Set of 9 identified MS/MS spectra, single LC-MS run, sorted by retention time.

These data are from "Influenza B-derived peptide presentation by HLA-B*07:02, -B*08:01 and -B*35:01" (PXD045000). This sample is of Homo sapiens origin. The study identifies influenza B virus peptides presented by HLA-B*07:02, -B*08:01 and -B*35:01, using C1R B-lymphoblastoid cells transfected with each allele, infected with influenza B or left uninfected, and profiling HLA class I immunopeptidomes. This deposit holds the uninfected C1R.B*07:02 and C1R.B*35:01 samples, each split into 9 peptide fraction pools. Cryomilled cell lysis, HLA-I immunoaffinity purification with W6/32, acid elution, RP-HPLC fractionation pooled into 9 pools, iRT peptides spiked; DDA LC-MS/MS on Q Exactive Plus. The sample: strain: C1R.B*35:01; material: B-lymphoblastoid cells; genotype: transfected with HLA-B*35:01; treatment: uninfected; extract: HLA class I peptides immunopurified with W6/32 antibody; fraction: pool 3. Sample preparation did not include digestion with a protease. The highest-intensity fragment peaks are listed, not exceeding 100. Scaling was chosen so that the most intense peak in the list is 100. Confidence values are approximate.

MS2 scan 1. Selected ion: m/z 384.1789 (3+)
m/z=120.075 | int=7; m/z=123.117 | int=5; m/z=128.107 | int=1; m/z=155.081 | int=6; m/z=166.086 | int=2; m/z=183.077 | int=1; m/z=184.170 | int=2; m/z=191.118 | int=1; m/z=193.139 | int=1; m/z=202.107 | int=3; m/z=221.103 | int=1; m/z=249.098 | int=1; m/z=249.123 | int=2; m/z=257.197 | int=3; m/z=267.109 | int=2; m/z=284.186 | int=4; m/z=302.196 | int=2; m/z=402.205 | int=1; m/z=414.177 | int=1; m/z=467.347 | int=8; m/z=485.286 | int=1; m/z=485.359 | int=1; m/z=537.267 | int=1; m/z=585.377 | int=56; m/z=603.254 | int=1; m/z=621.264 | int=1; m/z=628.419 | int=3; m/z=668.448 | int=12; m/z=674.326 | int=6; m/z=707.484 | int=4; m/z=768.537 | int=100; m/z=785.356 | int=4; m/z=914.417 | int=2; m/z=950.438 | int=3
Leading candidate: EAFEHENKF (prob. 90%)
Modifications: none | Elemental formula: C52H71N13O17 | Calculated monoisotopic mass: 1149.5091 Da
Assignments:
674.33,y5
785.36,y6-H2O
950.44,y7
166.09,y1
183.08,b2-H2O
537.27,y4

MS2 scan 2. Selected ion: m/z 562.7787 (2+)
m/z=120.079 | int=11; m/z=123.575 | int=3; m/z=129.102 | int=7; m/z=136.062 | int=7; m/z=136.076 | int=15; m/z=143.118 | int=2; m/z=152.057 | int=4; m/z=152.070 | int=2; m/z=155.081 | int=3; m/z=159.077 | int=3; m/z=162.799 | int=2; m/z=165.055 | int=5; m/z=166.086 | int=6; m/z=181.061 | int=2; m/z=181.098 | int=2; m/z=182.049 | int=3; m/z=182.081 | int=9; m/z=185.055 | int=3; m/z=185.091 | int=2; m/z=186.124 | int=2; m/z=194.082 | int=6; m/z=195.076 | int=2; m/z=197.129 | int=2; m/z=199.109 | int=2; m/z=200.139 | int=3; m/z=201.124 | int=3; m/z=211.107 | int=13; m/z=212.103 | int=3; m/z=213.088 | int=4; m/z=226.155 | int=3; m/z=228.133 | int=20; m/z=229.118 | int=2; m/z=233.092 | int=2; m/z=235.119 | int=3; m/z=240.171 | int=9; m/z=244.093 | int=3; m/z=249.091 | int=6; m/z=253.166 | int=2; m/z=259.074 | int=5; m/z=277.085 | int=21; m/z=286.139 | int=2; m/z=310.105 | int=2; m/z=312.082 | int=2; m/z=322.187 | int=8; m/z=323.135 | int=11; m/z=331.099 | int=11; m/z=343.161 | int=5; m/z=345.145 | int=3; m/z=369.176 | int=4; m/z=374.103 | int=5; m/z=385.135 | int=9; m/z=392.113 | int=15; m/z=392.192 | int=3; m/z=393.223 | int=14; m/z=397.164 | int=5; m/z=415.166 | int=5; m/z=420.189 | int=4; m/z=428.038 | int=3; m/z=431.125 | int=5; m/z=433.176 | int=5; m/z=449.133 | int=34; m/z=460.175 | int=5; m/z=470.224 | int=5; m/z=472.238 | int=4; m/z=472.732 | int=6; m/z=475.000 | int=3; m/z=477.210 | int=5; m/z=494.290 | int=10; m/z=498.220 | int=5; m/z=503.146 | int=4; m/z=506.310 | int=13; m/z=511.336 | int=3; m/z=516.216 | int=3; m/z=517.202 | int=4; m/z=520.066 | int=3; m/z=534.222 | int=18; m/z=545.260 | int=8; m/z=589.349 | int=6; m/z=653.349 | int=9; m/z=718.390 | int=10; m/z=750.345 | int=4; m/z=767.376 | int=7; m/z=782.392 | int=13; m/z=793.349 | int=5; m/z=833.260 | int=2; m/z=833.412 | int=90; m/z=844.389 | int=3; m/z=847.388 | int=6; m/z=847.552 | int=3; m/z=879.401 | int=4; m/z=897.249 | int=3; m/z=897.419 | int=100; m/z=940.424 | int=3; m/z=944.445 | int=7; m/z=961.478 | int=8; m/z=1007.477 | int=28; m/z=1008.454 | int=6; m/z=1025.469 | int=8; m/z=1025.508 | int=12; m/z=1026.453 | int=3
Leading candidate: VQDEM[+15.9949]LARF (prob. 99%)
Modifications: oxidation on M5 | Elemental formula: C48H77N13O16S | Calculated monoisotopic mass: 1123.5332 Da
Assignments:
897.42,y7
833.41,y7-CH4SO
1007.48,y8-H2O
228.13,b2
392.11,internal DEM[+15.9949]
393.22,y3
506.31,y4
211.11,b2-NH3
782.39,y6
120.08,F immonium
718.39,y6-CH4SO
653.35,y5
961.48,y8-CH4SO
1025.47,y8
322.19,y2
1008.45,y8-NH3
589.35,y5-CH4SO
166.09,y1
374.10,internal DEM[+15.9949]-H2O
343.16,b3
879.40,y7-H2O
200.14,a2

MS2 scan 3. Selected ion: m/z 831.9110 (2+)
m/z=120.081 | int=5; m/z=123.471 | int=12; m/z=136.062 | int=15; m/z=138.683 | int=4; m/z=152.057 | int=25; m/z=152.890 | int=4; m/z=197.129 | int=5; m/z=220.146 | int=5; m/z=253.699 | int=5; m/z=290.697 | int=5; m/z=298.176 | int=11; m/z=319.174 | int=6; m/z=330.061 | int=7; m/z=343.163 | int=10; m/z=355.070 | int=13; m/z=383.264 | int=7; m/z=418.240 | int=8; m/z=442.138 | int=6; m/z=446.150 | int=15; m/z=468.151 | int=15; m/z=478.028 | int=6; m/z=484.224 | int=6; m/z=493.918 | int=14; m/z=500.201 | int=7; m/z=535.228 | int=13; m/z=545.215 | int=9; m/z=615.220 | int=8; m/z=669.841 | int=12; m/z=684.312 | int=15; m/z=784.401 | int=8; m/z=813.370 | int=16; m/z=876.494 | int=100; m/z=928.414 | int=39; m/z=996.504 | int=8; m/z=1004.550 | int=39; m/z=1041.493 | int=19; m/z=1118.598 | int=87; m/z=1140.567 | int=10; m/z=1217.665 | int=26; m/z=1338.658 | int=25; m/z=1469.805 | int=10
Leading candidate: SDNEVNGAPVYVVRSG (prob. 90%)
Modifications: none | Elemental formula: C70H111N21O26 | Calculated monoisotopic mass: 1661.8009 Da
Assignments:
876.49,y8
1118.60,y11
1004.55,y10
1217.67,y12
446.15,b4
343.16,internal NEV
545.22,b5
418.24,y4
319.17,y3
197.13,internal PV

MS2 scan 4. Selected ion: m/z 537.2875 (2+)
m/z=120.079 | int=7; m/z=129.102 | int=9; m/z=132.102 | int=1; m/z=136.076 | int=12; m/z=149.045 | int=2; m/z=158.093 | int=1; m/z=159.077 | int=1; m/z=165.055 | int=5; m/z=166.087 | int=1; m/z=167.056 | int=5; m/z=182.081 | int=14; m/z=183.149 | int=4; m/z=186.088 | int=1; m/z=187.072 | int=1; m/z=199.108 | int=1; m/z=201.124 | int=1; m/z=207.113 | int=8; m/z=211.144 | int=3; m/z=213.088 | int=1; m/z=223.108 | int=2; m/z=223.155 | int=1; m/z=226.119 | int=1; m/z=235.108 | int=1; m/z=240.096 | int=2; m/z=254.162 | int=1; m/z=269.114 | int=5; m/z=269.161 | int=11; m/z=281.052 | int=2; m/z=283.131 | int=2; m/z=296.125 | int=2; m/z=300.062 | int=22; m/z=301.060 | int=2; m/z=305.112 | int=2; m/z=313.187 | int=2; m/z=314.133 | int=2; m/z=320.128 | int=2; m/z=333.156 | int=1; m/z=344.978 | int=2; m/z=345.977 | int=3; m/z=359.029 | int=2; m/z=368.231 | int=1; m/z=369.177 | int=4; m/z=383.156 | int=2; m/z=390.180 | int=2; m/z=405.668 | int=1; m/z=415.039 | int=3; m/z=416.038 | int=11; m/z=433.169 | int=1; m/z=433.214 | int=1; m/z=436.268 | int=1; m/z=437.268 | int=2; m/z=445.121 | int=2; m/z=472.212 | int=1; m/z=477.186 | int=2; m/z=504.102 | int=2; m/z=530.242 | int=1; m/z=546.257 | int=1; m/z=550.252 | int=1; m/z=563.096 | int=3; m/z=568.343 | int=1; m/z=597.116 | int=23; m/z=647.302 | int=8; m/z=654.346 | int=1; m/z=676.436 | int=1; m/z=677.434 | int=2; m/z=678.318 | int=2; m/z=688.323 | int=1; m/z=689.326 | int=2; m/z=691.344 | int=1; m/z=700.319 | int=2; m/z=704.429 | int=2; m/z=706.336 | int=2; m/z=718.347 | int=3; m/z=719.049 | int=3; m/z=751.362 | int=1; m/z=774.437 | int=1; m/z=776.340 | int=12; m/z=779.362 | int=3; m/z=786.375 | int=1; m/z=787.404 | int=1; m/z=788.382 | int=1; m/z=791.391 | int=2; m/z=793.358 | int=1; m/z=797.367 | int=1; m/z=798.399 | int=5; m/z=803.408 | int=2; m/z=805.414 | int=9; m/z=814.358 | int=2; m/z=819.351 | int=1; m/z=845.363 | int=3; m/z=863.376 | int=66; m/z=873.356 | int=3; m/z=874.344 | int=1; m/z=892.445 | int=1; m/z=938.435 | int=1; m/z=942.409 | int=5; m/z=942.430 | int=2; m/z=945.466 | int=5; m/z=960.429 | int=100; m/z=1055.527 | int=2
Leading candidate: KFDDSLVHI (prob. 90%)
Modifications: none | Elemental formula: C49H76N12O15 | Calculated monoisotopic mass: 1072.5553 Da
Assignments:
269.16,y2
805.41,b7
120.08,F immonium
945.47,y8
798.40,y7
706.34,b6
689.33,b6-NH3
788.38,b7-NH3
132.10,y1
787.40,b7-H2O
568.34,y5
688.32,b6-H2O
368.23,y3

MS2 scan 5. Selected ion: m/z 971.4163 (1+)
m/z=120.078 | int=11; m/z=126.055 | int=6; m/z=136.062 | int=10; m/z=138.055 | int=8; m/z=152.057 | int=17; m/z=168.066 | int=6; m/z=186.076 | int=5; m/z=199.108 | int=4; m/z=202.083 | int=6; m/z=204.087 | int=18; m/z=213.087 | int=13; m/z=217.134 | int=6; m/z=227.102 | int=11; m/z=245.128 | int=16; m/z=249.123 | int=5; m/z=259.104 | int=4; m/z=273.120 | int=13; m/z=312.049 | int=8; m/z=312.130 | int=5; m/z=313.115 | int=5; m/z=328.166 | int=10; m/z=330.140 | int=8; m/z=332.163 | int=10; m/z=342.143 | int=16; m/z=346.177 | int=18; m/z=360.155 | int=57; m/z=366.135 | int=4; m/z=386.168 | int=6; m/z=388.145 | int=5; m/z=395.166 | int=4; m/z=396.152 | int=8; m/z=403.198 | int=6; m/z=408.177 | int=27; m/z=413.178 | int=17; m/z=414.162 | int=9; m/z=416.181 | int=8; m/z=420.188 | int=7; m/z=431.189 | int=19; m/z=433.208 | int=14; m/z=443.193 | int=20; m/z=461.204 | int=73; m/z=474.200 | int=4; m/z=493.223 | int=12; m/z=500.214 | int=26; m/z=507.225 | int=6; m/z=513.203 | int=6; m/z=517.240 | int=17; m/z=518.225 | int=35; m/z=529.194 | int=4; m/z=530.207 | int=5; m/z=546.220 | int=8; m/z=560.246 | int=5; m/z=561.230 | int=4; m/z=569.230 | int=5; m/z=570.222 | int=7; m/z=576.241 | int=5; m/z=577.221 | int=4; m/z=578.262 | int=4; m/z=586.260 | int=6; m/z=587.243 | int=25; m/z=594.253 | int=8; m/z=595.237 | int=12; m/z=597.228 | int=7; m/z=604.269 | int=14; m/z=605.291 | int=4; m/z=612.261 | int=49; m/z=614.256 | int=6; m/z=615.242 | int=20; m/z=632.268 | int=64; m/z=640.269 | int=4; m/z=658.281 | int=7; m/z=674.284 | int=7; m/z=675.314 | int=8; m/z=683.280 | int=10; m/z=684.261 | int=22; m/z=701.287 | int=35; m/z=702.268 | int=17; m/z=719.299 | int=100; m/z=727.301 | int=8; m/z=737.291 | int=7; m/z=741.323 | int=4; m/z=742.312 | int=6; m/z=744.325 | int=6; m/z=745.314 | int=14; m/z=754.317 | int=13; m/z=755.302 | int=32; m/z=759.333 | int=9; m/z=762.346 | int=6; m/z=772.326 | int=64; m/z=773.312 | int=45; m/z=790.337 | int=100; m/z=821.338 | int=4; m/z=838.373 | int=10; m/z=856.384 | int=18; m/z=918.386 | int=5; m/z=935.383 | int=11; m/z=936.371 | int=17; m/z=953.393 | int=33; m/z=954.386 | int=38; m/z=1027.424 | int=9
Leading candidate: DPFTGNSAY (prob. 99%)
Modifications: none | Elemental formula: C43H58N10O16 | Calculated monoisotopic mass: 970.4032 Da
Assignments:
790.34,b8
719.30,b7
461.20,b4
632.27,b6
772.33,b8-H2O
360.16,b3
612.26,y6
773.31,b8-NH3
954.39,prec-NH3
701.29,b7-H2O
518.23,b5
953.39,prec-H2O
500.21,b5-H2O
443.19,b4-H2O
615.24,b6-NH3
856.38,y8
346.18,internal PFT
702.27,b7-NH3
517.24,internal PFTGN
245.13,internal PF
433.21,a4
604.27,a6
273.12,internal TGN
213.09,b2
595.24,y6-NH3
328.17,internal PFT-H2O
332.16,a3
838.37,y8-H2O
759.33,y7
594.25,y6-H2O
330.14,internal GNSA
420.19,internal FTGN
762.35,a8
742.31,y7-NH3
614.26,b6-H2O
403.20,internal PFTG
217.13,internal PF-CO
202.08,internal NS
249.12,internal FT
741.32,y7-H2O
259.10,internal GNS

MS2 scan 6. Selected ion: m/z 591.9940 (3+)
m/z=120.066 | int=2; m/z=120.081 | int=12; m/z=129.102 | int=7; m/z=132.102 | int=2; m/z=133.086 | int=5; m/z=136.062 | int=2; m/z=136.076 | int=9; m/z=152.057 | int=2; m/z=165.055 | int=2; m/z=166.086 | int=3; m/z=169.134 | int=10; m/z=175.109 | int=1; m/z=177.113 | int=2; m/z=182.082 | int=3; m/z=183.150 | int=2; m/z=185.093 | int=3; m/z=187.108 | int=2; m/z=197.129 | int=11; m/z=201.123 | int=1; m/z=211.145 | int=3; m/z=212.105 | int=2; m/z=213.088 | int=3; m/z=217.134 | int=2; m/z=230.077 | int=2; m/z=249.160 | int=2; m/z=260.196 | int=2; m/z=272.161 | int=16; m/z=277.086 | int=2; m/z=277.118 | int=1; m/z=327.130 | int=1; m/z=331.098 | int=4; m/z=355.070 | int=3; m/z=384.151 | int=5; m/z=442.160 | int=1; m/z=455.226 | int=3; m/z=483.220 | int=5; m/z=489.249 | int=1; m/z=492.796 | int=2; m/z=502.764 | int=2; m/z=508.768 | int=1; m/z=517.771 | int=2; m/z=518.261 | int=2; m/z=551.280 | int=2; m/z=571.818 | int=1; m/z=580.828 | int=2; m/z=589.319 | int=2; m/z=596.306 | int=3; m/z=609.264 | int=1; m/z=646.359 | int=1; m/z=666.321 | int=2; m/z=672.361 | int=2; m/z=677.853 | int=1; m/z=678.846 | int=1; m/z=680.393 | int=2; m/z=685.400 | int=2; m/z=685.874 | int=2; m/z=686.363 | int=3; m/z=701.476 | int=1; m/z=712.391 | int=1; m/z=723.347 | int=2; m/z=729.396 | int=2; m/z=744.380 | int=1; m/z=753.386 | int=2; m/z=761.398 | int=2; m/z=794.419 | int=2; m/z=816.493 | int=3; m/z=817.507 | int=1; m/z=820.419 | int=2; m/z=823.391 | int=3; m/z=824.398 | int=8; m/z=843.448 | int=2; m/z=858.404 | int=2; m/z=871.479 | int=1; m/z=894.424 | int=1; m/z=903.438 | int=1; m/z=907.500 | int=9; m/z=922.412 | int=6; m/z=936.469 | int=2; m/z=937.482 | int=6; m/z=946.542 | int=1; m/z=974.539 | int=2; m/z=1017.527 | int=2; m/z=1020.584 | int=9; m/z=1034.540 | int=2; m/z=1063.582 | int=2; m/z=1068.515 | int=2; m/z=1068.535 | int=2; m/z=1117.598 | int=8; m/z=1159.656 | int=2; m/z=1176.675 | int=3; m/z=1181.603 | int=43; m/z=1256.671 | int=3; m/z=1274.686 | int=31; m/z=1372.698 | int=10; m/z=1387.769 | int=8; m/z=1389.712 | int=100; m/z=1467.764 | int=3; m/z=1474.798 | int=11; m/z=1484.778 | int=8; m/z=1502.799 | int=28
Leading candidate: DPNGVIKHLSVNDLPVG (prob. 99%)
Modifications: none | Elemental formula: C78H128N22O25 | Calculated monoisotopic mass: 1772.9421 Da
Assignments:
1389.71,b13
1274.69,b12
1502.80,b14
272.16,y3
1474.80,a14
197.13,internal PV
169.13,internal PV-CO
1372.70,b13-NH3
1484.78,b14-H2O
483.22,b5
384.15,b4
686.36,b13-H2O++
1256.67,b12-H2O
213.09,b2
455.23,a5
185.09,a2
211.15,internal LP
596.31,b6
183.15,internal LP-CO
843.45,b8-H2O
580.83,b11++
974.54,b9
187.11,internal SV
230.08,internal ND
212.11,internal PN
571.82,b11-H2O++
201.12,internal LS
175.11,y2
946.54,a9
327.13,b3

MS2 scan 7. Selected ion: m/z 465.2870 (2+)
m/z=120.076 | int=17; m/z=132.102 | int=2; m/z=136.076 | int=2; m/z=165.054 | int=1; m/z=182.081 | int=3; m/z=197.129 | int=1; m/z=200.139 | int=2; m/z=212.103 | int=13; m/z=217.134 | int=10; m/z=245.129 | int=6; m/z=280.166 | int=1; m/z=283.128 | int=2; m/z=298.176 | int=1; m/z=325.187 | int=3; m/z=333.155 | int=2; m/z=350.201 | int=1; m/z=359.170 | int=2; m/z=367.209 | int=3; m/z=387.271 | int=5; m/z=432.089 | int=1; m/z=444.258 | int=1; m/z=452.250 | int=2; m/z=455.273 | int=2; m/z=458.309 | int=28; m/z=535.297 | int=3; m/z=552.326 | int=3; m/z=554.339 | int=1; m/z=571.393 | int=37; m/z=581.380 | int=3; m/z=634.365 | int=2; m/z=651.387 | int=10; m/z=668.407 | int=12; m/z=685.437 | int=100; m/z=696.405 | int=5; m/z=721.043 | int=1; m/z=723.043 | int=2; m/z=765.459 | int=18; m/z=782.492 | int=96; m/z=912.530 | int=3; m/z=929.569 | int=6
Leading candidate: FPNLARVL (prob. 99%)
Modifications: none | Elemental formula: C44H72N12O10 | Calculated monoisotopic mass: 928.5494 Da
Assignments:
685.44,y6
782.49,y7
571.39,y5
458.31,y4
765.46,y7-NH3
212.10,internal PN
668.41,y6-NH3
217.13,a2
245.13,b2
387.27,y3
325.19,internal PNL
552.33,internal PNLAR
455.27,internal NLAR
359.17,b3
132.10,y1
350.20,b6++

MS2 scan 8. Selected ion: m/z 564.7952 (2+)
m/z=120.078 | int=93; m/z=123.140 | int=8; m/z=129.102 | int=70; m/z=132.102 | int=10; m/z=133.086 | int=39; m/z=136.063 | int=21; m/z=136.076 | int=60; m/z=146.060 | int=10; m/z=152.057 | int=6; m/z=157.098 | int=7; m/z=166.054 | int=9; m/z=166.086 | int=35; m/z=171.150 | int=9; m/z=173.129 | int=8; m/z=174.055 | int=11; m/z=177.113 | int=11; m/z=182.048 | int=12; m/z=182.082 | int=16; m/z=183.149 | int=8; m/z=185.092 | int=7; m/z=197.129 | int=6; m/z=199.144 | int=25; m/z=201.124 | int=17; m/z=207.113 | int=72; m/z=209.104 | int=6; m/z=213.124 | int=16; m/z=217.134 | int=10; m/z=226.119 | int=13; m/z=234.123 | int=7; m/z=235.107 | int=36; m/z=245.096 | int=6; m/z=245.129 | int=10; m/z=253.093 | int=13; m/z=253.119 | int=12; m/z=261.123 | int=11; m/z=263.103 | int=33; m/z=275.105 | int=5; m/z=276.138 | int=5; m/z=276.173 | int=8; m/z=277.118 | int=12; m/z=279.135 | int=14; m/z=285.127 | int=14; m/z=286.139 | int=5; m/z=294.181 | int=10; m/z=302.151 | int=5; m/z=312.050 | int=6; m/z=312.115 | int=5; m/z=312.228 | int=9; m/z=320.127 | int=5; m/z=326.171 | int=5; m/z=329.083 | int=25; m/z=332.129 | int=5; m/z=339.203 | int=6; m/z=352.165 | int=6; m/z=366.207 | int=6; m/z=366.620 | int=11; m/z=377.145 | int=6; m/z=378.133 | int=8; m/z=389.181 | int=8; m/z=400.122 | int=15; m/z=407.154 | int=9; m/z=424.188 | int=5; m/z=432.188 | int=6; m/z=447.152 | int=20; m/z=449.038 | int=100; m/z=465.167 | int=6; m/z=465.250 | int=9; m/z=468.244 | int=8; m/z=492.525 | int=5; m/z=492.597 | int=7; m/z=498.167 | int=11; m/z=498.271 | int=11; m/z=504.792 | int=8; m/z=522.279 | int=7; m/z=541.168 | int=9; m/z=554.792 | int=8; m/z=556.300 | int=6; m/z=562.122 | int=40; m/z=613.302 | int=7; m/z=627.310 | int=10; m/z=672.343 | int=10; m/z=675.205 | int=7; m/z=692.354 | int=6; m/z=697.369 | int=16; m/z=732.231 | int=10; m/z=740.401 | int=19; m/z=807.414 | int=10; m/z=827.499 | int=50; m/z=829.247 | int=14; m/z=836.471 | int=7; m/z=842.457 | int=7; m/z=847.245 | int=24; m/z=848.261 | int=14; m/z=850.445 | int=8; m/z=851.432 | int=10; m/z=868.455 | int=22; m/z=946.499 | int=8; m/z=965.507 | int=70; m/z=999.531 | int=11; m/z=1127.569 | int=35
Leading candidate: YPQLEGFKF (prob. 99%)
Modifications: none | Elemental formula: C56H77N11O14 | Calculated monoisotopic mass: 1127.5651 Da
Assignments:
965.51,y8
136.08,Y immonium
166.09,y1
868.46,y7
740.40,y6
261.12,b2
498.27,y4
627.31,y5
294.18,y2
851.43,y7-NH3
276.17,y2-H2O
389.18,b3
850.45,y7-H2O
613.30,b5-H2O

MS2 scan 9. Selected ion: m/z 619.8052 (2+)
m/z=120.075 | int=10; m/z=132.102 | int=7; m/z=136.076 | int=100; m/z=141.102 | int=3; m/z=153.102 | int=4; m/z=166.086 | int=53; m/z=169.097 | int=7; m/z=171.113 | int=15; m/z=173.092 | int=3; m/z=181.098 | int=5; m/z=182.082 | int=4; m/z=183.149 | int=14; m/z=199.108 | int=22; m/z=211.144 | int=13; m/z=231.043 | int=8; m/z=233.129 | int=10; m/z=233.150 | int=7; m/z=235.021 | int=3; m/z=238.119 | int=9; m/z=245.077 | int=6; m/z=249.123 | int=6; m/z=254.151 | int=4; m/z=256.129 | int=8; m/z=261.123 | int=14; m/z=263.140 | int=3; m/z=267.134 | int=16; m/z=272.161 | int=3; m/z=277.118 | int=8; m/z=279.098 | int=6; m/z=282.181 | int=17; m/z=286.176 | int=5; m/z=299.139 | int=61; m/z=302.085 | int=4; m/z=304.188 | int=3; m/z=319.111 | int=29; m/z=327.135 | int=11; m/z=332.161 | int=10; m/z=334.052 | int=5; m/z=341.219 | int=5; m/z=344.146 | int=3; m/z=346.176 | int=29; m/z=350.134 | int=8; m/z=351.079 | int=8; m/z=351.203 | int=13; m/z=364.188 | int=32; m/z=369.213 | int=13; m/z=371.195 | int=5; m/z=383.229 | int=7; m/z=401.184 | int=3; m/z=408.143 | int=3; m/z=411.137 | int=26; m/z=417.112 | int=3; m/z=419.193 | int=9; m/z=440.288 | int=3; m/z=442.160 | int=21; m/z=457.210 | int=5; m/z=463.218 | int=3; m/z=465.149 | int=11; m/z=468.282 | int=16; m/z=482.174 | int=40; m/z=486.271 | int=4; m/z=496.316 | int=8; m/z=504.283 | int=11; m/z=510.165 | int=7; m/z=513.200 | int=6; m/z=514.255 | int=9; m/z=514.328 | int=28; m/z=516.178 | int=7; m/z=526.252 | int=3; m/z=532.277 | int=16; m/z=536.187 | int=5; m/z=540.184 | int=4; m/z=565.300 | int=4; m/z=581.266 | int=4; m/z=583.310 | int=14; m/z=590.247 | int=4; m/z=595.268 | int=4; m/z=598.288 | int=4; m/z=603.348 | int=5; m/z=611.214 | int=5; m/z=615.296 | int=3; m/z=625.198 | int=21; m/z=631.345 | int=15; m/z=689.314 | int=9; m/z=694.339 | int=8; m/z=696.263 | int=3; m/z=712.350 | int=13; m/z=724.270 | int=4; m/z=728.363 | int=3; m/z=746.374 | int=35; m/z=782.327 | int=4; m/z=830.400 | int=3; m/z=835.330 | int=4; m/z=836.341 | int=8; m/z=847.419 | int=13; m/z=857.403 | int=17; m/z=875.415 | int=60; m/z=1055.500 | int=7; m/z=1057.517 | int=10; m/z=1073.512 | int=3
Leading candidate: YPASIVDEPTF (prob. 99%)
Modifications: none | Elemental formula: C58H83N11O19 | Calculated monoisotopic mass: 1237.5867 Da
Assignments:
136.08,Y immonium
875.42,b8
166.09,y1
746.37,b7
364.19,y3
346.18,y3-H2O
857.40,b8-H2O
267.13,y2
532.28,b5
468.28,internal PASIV
631.35,b6
583.31,internal PASIVD
261.12,b2
847.42,a8
369.21,internal PASI
504.28,a5
1057.52,y10-H2O
233.13,a2
332.16,b3
419.19,b4
689.31,y6-H2O
238.12,internal PAS-H2O
256.13,internal PAS
1055.50,b10-H2O
249.12,y2-H2O
603.35,a6
590.25,y5-H2O
254.15,internal ASI-H2O
728.36,b7-H2O
401.18,b4-H2O
272.16,internal ASI
344.15,internal VDE
1073.51,b10